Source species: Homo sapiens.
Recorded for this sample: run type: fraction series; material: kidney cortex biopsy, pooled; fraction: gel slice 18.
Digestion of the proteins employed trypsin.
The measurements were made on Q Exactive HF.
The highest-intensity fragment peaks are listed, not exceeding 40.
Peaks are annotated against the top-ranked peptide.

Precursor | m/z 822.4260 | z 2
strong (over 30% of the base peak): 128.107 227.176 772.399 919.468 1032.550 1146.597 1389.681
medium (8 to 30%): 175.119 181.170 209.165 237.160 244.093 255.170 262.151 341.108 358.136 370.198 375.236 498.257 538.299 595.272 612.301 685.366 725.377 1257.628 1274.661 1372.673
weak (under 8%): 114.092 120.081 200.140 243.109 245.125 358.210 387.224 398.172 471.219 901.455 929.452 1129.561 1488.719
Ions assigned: y1 175.119; y2 262.151; y3 375.236; y4 538.299; y5 685.366; y6 772.399; y7 919.468; y8 1032.550; y9 1146.597; y10 1274.661; y11 1389.681; b2 255.170; b3 370.198; b4 498.257; b5 612.301; b6 725.377; y2-17 245.125; y3-17 358.210; y7-18 901.455; y9-17 1129.561; y10-17 1257.628; b2-18 237.160; b5-17 595.272; a1 128.107; a2 227.176; int(QN) 243.109; int(DQ) 244.093; int(DQN) 358.136; int(SFY) 398.172; int(DQNI) 471.219; immonium F 120.081
ID: [+42.0106]-LVDQNIFSFYLSR (70%)